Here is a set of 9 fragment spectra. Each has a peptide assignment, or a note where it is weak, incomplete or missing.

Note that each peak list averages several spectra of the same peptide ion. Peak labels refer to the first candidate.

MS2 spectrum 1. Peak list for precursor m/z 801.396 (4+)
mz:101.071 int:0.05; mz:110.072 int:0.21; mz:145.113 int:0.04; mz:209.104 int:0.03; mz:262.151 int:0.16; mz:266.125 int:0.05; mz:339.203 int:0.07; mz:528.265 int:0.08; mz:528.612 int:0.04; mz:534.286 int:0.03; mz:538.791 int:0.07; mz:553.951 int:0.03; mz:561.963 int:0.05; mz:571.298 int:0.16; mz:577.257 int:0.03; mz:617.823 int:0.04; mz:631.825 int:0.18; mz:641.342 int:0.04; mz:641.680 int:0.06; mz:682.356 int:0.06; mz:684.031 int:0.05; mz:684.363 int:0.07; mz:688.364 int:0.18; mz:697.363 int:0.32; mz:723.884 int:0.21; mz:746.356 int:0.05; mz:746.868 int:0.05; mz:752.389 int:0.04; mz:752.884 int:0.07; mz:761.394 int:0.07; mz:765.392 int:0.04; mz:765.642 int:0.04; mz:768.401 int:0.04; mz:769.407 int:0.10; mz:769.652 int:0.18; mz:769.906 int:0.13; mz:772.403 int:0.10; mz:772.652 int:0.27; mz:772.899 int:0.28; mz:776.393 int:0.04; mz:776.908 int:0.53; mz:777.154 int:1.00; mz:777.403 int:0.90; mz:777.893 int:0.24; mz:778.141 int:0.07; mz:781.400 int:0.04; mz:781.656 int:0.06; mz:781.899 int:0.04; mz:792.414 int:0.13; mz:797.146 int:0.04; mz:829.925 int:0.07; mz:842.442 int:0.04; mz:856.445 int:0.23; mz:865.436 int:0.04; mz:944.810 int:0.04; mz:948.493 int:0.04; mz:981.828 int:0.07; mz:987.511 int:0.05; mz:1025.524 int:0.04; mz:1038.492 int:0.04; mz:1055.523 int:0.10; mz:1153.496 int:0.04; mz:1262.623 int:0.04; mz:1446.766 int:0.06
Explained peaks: Imm-Q 101.07, Imm-H 110.07, whole tag 145.11, internal-AH 209.10, y2 262.15, internal-HQ 266.13, internal-QPL 339.20, y10-98(2+) 528.27, b13(3+) 528.61, b8(2+) 538.79, b14(3+) 571.30, y10(2+) 577.26, b10(2+) 631.83, b16(3+) 641.34, b16(3+) M+1 641.68, b17(3+) 684.03, b17(3+) M+1 684.36, b11(2+) 688.36, y13-98(2+) 697.36, b12(2+) 723.88, y13(2+) 746.36, y13(2+) M+1 746.87, b5 752.39, y14-98(2+) 761.39, prec-98(4+) 776.91, prec-98(4+) M+1 777.15, prec-98(4+) M+2 777.40, b13(2+) 792.41, prec-17(4+) 797.15, y15-98(2+) 829.93, b14(2+) 856.45, y16-98(2+) 865.44, b17(2+) 1025.52, y10-98 1055.52, y10 1153.50, b10 1262.62, b12 1446.77
Hits:
1. [iTRAQ4plex]-QGHREPVQGEIAHQPLQPTGPSS[Phospho]RESR [very weak]
2. [iTRAQ4plex]-QGHREPVQGEIAHQPLQPTGPS[Phospho]SRESR [very weak]
3. [iTRAQ4plex]-QGHREPVQGEIAHQPLQPT[Phospho]GPSSRESR [very weak]
4. [iTRAQ4plex]-QGHREPVQGEIAHQPLQPTGPSSRES[Phospho]R [very weak]
Same sequence; the site is what is uncertain.

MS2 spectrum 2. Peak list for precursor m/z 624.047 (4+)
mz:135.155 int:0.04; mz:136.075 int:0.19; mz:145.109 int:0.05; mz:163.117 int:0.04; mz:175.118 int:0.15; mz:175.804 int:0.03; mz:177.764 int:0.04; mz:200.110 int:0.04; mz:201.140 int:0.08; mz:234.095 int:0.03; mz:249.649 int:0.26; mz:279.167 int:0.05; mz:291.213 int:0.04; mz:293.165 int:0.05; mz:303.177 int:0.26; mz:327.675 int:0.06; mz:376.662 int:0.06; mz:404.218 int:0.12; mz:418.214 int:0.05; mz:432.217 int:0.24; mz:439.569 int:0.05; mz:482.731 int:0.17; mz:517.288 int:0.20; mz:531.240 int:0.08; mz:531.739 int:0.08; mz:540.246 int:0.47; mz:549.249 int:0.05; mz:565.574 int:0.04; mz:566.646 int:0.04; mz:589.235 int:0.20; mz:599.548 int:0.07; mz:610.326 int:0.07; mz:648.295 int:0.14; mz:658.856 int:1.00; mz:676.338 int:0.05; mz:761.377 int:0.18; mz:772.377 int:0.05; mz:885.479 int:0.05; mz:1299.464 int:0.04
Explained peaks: Imm-Y 136.08, whole tag 145.11, y1 175.12, b3-98(2+) 249.65, b4-98(2+) 293.17, y2 303.18, b5-18(2+) 376.66, b6-98(2+) 418.21, y3 432.22, y9(3+) 439.57, b7-98(2+) 482.73, y7(2+) 517.29, b8-98(2+) 540.25, b8(2+) 589.24, prec-98(4+) 599.55, y8(2+) 610.33, y5 648.30, y9(2+) 658.86, y6 761.38, y11-17(2+) 772.38
Hits:
1. [iTRAQ4plex]-RQS[Phospho]SSYEDPWK[iTRAQ4plex]ITDEQR [moderate]
2. [iTRAQ4plex]-RQSS[Phospho]SYEDPWK[iTRAQ4plex]ITDEQR [very weak]
Same sequence; the site is what is uncertain.

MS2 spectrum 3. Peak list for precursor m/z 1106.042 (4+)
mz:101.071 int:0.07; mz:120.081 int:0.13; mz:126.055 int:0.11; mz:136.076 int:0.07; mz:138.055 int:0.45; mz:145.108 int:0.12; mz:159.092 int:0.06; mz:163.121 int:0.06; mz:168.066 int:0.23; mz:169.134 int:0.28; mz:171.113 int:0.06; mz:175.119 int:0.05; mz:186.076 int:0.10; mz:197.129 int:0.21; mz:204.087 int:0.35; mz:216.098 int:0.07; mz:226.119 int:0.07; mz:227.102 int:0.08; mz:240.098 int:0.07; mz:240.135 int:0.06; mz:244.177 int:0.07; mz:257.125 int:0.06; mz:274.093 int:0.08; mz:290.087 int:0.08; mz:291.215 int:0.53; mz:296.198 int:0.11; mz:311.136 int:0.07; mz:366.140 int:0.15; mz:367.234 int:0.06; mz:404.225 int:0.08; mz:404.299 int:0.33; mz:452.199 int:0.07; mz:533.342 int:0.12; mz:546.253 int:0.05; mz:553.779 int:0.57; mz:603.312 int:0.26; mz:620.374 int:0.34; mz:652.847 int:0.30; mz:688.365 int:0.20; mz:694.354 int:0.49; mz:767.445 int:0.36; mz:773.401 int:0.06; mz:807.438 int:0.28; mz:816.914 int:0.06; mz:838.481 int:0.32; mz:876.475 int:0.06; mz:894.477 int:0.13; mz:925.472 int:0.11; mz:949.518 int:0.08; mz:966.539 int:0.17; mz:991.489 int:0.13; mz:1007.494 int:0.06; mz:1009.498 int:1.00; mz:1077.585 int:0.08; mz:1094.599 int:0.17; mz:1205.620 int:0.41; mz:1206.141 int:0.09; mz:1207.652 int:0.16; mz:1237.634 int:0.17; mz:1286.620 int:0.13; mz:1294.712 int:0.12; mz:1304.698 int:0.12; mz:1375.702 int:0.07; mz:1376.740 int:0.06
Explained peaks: Imm-Q 101.07, Imm-F 120.08, whole tag 145.11, internal-PV-28 169.13, internal-VA 171.11, internal-PV 197.13, internal-SQ 216.10, internal-APG 226.12, b1 244.18, internal-QQ 257.13, y1 291.22, internal-PVV 296.20, internal-PVVA 367.23, y2 404.30, y3 533.34, y4 620.37, b5 694.35, y5 767.45, b6 807.44, y6 838.48, b7 894.48, y7-17 949.52, y7 966.54, b8-18 991.49, b8 1009.50, y8 1094.60, b10 1205.62, y22-98(2+) 1237.63, y22(2+) 1286.62, y10 1294.71, b11 1304.70
Hits:
1. [iTRAQ4plex]-VFTSDISDPVVASTSQAPGM[Oxidation]NLS[Phospho]HSASSLSLQQAFSELK[iTRAQ4plex] [very weak]
2. [iTRAQ4plex]-VFTSDISDPVVASTSQAPGM[Oxidation]NLSHS[Phospho]ASSLSLQQAFSELK[iTRAQ4plex] [very weak]
3. [iTRAQ4plex]-VFTSDISDPVVASTSQAPGM[Oxidation]NLSHSAS[Phospho]SLSLQQAFSELK[iTRAQ4plex] [very weak]
4. [iTRAQ4plex]-VFTSDISDPVVASTSQAPGM[Oxidation]NLSHSASS[Phospho]LSLQQAFSELK[iTRAQ4plex] [very weak]
Same sequence; the site is what is uncertain.

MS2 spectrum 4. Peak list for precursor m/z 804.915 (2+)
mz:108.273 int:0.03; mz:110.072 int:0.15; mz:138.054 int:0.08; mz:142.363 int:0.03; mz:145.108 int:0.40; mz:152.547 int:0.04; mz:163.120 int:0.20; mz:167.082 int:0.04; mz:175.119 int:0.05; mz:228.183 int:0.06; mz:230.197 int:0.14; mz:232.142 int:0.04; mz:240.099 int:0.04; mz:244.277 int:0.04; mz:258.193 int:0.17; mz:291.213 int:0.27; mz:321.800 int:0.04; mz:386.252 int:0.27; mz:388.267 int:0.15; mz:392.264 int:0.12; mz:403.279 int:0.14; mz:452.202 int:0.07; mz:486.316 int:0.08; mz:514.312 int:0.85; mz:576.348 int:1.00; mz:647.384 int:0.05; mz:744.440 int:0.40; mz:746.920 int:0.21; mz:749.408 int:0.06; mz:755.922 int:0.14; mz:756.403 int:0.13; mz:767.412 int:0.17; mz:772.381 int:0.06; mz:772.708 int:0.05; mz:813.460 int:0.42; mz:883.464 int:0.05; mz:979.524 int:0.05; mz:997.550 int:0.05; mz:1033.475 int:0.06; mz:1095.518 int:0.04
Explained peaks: whole tag 145.11, a1 230.20, b1 258.19, y1 291.21, b2 386.25, y2 392.26, a3 486.32, b3 514.31, y4 576.35, y5 647.38, y6 744.44, prec-98(2+) 755.92, b6-98 767.41, y7-98 813.46, y9-98 997.55, b8 1033.48, y9 1095.52
Hits:
1. [iTRAQ4plex]-IQQPSS[Phospho]PAPSTK[iTRAQ4plex] [strong]
2. [iTRAQ4plex]-IQQPS[Phospho]SPAPSTK[iTRAQ4plex] [very weak]
Same sequence; the site is what is uncertain.
Theoretical neutral mass: 1607.8164 Da

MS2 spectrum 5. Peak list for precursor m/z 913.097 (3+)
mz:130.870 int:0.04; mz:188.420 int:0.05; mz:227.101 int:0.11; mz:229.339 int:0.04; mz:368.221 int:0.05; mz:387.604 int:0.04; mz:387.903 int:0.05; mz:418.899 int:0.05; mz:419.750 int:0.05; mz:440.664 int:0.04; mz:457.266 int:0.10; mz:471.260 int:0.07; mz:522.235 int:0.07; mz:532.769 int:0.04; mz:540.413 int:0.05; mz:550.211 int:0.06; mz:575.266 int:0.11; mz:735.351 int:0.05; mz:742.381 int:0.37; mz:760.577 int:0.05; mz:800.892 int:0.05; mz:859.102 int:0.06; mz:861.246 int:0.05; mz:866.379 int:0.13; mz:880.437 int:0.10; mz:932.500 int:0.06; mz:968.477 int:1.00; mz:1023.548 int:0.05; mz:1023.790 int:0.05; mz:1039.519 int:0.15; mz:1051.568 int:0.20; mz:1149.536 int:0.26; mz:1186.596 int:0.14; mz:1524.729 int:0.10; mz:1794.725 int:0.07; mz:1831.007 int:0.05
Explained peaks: internal-PE 227.10, b3-98 457.27, y5 471.26, b9(2+) 575.27, y8 742.38, b14-98(2+) 800.89, b6 866.38, prec-98(3+) 880.44, y10 968.48, y11 1039.52, b9-98 1051.57, b9 1149.54, y12 1186.60, y16-64 1524.73
Hits:
1. [iTRAQ4plex]-SRS[Phospho]PVDSPVPASM[Oxidation]FAPEPSSPGAAR [moderate]
2. [iTRAQ4plex]-S[Phospho]RSPVDSPVPASM[Oxidation]FAPEPSSPGAAR [very weak]
Same sequence; the site is what is uncertain.

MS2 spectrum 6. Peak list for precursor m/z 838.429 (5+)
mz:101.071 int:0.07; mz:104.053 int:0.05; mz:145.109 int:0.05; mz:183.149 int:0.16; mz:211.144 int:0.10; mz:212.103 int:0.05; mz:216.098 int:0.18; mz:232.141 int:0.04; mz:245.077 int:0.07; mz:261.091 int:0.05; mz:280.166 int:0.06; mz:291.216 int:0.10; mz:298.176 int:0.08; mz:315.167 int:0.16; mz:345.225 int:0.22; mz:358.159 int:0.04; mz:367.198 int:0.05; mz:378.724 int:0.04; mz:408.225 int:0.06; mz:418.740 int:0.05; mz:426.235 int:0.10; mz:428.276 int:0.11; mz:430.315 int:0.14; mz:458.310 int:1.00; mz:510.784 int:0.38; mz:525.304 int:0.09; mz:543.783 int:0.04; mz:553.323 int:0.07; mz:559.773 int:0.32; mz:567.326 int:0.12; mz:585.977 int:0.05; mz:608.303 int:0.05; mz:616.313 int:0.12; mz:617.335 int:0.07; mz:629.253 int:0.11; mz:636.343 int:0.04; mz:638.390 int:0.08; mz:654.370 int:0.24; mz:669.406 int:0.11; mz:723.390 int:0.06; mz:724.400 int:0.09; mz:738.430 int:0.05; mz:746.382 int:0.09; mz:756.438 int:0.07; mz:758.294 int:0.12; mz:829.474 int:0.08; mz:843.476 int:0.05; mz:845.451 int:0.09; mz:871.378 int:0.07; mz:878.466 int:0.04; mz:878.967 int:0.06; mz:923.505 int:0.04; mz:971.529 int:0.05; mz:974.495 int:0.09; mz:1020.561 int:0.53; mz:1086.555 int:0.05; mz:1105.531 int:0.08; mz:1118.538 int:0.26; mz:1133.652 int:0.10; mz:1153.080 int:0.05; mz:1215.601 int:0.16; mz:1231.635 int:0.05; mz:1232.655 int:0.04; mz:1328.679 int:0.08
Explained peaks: Imm-Q 101.07, Imm-M 104.05, whole tag 145.11, internal-LP-28 183.15, internal-LP 211.14, internal-PN 212.10, internal-SQ 216.10, b1 232.14, internal-DE 245.08, internal-ME 261.09, internal-PLS-18 280.17, y1 291.22, internal-PLS 298.18, internal-SQV 315.17, b2 345.23, internal-DEL 358.16, y6-98(2+) 418.74, internal-QPLS 426.24, y2 428.28, a3 430.32, b3 458.31, y8-98(2+) 510.78, internal-PLSQV 525.30, y8(2+) 559.77, y9-98(2+) 567.33, y14(3+) 585.98, y9(2+) 616.31, internal-K[iTRAQ4plex]SEQ 617.34, internal-PNSSQD 629.25, internal-PLSQVL 638.39, y4 654.37, b5 669.41, y5-98 723.39, y12-98(2+) 724.40, b6-18 738.43, b6 756.44, y14-98(2+) 829.47, b7 843.48, y14(2+) 878.47, y14(2+) M+1 878.97, y7-98 923.51, b8 971.53, y8-98 1020.56, b9 1086.56, y8 1118.54, y9-98 1133.65, b18(2+) 1153.08, b10 1215.60, b11 1328.68
Hits:
1. [iTRAQ4plex]-SLLPNSSQDELMEVEK[iTRAQ4plex]SEQPLSQVLPSLS[Phospho]PEHK[iTRAQ4plex] [very strong]
Theoretical neutral mass: 4187.1074 Da

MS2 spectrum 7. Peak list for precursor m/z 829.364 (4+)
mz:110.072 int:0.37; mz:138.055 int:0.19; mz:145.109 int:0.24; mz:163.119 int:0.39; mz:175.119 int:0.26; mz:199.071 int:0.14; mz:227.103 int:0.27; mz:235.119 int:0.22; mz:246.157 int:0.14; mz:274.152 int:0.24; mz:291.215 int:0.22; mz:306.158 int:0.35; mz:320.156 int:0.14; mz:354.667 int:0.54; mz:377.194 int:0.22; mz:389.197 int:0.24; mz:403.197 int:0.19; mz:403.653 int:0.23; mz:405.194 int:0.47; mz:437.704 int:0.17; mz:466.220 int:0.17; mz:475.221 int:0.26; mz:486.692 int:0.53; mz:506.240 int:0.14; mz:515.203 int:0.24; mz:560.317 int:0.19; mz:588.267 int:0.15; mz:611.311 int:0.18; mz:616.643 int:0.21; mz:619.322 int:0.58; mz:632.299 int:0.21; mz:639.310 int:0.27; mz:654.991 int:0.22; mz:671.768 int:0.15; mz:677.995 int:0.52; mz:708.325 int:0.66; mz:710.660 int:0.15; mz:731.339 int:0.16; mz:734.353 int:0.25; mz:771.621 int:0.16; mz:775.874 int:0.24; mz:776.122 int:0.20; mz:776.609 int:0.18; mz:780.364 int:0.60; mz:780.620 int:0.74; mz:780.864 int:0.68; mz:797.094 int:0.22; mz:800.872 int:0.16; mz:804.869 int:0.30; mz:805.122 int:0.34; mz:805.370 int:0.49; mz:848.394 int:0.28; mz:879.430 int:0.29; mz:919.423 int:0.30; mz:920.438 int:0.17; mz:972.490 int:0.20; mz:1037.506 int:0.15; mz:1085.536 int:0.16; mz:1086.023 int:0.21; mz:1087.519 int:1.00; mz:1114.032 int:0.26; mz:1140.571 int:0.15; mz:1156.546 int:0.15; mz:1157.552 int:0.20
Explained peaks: Imm-H 110.07, whole tag 145.11, y1 175.12, internal-PE 227.10, internal-PH 235.12, y2 246.16, b1 274.15, b4(2+) 320.16, b5-98(2+) 354.67, y3 377.19, b6-98(2+) 403.20, b5(2+) 403.65, b2 405.19, b8-98(2+) 475.22, b7-18(2+) 486.69, y4 506.24, b8-18(2+) 515.20, b10-98(2+) 588.27, a4 611.31, y5 619.32, b4 639.31, b11-18(2+) 671.77, b5-98 708.33, y6 734.35, prec-98(4+) 804.87, prec-98(4+) M+1 805.12, b6-98 805.37, y7 848.39, y15-98(2+) 879.43, y8 919.42, y8 M+1 920.44, y19-98(2+) 1085.54, y19-98(2+) M+1 1086.02, y10 1087.52, y11-98 1156.55, y21-98(2+) 1157.55
Hits:
1. [iTRAQ4plex]-EMPHS[Phospho]PSGPESVVK[iTRAQ4plex]DDS[Phospho]PAANDLEMAR [strong]
2. [iTRAQ4plex]-EMPHS[Phospho]PSGPES[Phospho]VVK[iTRAQ4plex]DDSPAANDLEMAR [very weak]
Same sequence; the site is what is uncertain.
Theoretical neutral mass: 3313.4277 Da

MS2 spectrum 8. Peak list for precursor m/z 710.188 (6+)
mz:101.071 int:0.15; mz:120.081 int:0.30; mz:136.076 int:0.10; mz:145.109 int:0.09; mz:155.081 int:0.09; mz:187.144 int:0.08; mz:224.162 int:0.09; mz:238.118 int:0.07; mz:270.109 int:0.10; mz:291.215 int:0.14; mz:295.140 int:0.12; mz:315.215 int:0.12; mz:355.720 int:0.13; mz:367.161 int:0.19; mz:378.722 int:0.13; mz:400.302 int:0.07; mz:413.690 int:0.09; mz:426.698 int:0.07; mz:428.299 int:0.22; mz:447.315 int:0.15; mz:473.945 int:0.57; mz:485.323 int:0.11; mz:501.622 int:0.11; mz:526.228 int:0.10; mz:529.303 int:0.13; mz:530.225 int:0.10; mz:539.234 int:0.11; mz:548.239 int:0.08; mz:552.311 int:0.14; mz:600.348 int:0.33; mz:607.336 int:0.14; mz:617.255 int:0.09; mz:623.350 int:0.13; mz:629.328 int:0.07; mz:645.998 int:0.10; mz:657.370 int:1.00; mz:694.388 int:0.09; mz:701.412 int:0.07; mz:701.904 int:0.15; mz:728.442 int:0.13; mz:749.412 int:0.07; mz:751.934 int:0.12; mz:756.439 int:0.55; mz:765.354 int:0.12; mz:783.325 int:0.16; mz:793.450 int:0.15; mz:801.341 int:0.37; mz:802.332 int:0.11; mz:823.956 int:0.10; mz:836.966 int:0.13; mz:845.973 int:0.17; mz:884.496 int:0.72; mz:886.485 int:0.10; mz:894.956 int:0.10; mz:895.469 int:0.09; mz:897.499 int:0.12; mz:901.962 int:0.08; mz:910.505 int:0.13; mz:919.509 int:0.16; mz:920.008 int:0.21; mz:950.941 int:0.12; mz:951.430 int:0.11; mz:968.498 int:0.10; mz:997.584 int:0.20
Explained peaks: Imm-Q 101.07, Imm-F 120.08, Imm-Y 136.08, whole tag 145.11, internal-PG 155.08, y2(2+) 224.16, internal-PGD 270.11, y1 291.22, b2 315.22, internal-PPGD 367.16, a3 400.30, b3 428.30, y2 447.32, b4 485.32, internal-PPGDY 530.23, b5 600.35, internal-PPGDYS 617.26, y15(3+) 646.00, b6 657.37, y11-98(2+) 701.41, a7 728.44, y12-98(2+) 751.93, b7 756.44, y14-98(2+) 845.97, b8 884.50, y14(2+) 894.96, y14(2+) M+1 895.47, y15-98(2+) 919.51, y15-98(2+) M+1 920.01, y15(2+) 968.50, b9 997.58
Hits:
1. [iTRAQ4plex]-VALGDGVQLPPGDYSTT[Phospho]PGGTLFSTTPGGT[Phospho]RIIYDRK[iTRAQ4plex] [very weak]
2. [iTRAQ4plex]-VALGDGVQLPPGDYS[Phospho]TTPGGTLFSTTPGGT[Phospho]RIIYDRK[iTRAQ4plex] [very weak]
3. [iTRAQ4plex]-VALGDGVQLPPGDYSTT[Phospho]PGGTLFSTT[Phospho]PGGTRIIYDRK[iTRAQ4plex] [very weak]
4. [iTRAQ4plex]-VALGDGVQLPPGDYS[Phospho]TTPGGTLFSTT[Phospho]PGGTRIIYDRK[iTRAQ4plex] [very weak]
Same sequence; the site is what is uncertain.

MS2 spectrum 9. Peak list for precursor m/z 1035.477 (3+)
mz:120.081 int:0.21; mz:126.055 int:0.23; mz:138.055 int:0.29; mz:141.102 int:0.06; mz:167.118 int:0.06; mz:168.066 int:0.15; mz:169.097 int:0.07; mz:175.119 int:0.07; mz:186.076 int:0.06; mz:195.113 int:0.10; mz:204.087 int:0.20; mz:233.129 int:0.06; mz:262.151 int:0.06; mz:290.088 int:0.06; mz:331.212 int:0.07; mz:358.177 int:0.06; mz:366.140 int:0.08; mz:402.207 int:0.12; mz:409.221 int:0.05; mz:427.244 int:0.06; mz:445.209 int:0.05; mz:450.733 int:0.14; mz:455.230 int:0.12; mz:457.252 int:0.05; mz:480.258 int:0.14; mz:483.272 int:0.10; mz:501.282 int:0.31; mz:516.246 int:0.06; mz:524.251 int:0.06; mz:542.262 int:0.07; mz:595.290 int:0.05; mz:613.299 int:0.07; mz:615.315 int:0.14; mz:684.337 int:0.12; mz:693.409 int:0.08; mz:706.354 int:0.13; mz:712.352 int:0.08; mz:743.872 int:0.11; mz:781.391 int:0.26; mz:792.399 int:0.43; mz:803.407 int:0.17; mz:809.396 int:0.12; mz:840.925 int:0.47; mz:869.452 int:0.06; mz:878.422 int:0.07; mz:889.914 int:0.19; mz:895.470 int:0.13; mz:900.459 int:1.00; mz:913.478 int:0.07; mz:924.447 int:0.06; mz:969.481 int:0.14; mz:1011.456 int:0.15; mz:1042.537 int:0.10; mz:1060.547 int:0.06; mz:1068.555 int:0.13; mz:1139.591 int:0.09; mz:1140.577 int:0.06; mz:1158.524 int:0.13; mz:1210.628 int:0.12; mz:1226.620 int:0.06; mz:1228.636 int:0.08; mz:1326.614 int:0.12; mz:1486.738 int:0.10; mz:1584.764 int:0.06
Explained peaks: Imm-F 120.08, internal-PA-28 141.10, internal-PP-28 167.12, internal-PA 169.10, y1 175.12, internal-PP 195.11, y2 262.15, b2 331.21, internal-PPY 358.18, y7(2+) 402.21, y3 409.22, internal-PPYS 445.21, y8(2+) 450.73, internal-PPPY 455.23, y4 480.26, b4-98 501.28, internal-PPYSA 516.25, internal-PPPYS 542.26, internal-PPPYSA 613.30, internal-PPYSAV 615.32, y6 706.35, y14-98(2+) 743.87, a6 781.39, y15-98(2+) 792.40, y7 803.41, b6 809.40, y16-98(2+) 840.93, b7-18 878.42, y16(2+) 889.91, y8 900.46, b8-98 913.48, y9-98 969.48, b8 1011.46, b9-98 1060.55, y10-98 1068.56, y11-98 1139.59, y11-98 M+1 1140.58, b9 1158.52, y12-98 1226.62, b11-98 1228.64, b11 1326.61, y14-98 1486.74
Hits:
1. [iTRAQ4plex]-SVTS[Phospho]PISDFPAPPPYSAVS[Phospho]PPPEAFSR [strong]
2. [iTRAQ4plex]-SVT[Phospho]SPISDFPAPPPYSAVS[Phospho]PPPEAFSR [very weak]
Same sequence; the site is what is uncertain.
Theoretical neutral mass: 3103.4103 Da

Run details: Taxon: Mus musculus. MS2 fragmentation method: HCD.